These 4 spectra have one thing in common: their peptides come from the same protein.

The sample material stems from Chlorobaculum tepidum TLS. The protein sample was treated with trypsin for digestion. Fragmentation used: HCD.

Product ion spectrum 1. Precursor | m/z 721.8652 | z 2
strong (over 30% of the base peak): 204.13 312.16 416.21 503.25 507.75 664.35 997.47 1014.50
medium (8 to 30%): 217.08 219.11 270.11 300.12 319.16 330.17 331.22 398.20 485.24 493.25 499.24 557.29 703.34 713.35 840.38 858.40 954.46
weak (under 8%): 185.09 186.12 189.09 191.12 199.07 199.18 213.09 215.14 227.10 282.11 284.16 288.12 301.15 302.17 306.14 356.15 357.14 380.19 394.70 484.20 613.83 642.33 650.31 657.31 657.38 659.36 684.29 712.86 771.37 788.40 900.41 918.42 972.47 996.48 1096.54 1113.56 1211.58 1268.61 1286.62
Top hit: DTLVPEEQAERR [confident]
Marked peaks: 331.22 = y2+; 659.36 = y5+; 788.40 = y6+; 394.70 = y6++; 1014.50 = y8+; 507.75 = y8++; 1113.56 = y9+; 557.29 = y9++; 613.83 = y10++; 664.35 = y11++; 217.08 = b2+; 330.17 = b3+; 1268.61 = b11+; 642.33 = y5-NH3+; 771.37 = y6-NH3+; 900.41 = y7-NH3+; 996.48 = y8-H2O+; 997.47 = y8-NH3+; 499.24 = y8-NH3++; 1096.54 = y9-NH3+; 199.07 = b2-H2O+; 312.16 = b3-H2O+; 189.09 = a2+; 302.17 = a3+; 712.86 = prec-H2O++; 713.35 = prec-NH3++; 215.14 = int TL; 227.10 = int PE; 356.15 = int PEE; 484.20 = int PEEQ; 684.29 = int PEEQAE

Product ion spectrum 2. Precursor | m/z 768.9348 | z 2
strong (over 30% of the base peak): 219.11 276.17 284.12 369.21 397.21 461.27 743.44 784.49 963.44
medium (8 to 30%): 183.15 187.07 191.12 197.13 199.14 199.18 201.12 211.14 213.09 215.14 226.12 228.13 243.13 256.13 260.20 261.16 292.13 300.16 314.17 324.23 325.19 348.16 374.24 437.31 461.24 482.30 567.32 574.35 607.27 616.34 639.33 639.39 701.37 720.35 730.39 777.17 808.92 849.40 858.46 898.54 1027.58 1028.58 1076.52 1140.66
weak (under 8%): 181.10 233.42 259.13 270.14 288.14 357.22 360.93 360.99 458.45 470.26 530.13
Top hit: PGEIIENPIISNLK [confident]
Marked peaks: 260.20 = y2+; 374.24 = y3+; 461.27 = y4+; 574.35 = y5+; 784.49 = y7+; 898.54 = y8+; 1027.58 = y9+; 1140.66 = y10+; 284.12 = b3+; 397.21 = b4+; 639.33 = b6+; 357.22 = y3-NH3+; 256.13 = a3+; 369.21 = a4+; 300.16 = int GEI; 324.23 = int PII; 325.19 = int NPI; 470.26 = int IIEN

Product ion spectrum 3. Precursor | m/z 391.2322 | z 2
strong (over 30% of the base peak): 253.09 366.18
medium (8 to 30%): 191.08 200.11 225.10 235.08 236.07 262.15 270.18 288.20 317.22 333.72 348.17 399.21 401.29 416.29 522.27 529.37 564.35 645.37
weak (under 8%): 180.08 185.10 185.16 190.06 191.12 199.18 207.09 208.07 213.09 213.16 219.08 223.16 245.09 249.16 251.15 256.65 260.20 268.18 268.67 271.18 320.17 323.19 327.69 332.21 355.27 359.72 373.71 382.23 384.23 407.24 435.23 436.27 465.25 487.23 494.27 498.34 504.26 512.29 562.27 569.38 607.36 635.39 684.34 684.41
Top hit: DHLVGLK [confident]
Marked peaks: 260.20 = y2+; 317.22 = y3+; 416.29 = y4+; 529.37 = y5+; 333.72 = y6++; 253.09 = b2+; 366.18 = b3+; 465.25 = b4+; 522.27 = b5+; 235.08 = b2-H2O+; 348.17 = b3-H2O+; 504.26 = b5-H2O+; 225.10 = a2+; 494.27 = a5+; 382.23 = prec-H2O++; 185.16 = int LV-CO; 213.16 = int LV; 223.16 = int HL-CO; 251.15 = int HL; 270.18 = int LVG; 407.24 = int HLVG

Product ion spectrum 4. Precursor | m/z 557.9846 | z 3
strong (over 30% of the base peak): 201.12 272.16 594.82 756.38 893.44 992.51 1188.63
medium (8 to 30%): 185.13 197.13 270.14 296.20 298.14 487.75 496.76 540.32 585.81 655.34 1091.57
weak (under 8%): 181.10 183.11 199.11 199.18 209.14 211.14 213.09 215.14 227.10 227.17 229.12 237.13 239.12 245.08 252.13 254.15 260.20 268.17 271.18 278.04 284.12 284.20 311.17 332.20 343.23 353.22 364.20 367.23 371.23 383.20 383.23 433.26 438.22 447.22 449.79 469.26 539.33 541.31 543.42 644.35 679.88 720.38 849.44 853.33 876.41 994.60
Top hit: ISLAVPVVHTWFFR [confident]
Marked peaks: 469.26 = y3+; 655.34 = y4+; 756.38 = y5+; 893.44 = y6+; 447.22 = y6++; 992.51 = y7+; 496.76 = y7++; 1091.57 = y8+; 1188.63 = y9+; 594.82 = y9++; 644.35 = y10++; 679.88 = y11++; 201.12 = b2+; 876.41 = y6-NH3+; 438.22 = y6-H2O++; 487.75 = y7-H2O++; 585.81 = y9-H2O++; 183.11 = b2-H2O+; 296.20 = b3-H2O+; 367.23 = b4-H2O+; 185.13 = int LA; 197.13 = int VP; 209.14 = int VH-CO; 237.13 = int VH; 254.15 = int SLA-H2O; 268.17 = int AVP; 272.16 = int SLA; 284.20 = int LAV; 371.23 = int SLAV; 433.26 = int PVVH; 720.38 = int PVVHTW

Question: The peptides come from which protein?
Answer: DNA-directed RNA polymerase subunit beta' (rpoC, Q8KG14).

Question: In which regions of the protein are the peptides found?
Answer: ISLAVPVVHTWFFR (102-115), DTLVPEEQAERR (606-617), PGEIIENPIISNLK (805-818), DHLVGLK (1442-1448).

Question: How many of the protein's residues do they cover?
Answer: Together they cover 47 out of 1490 residues (3%).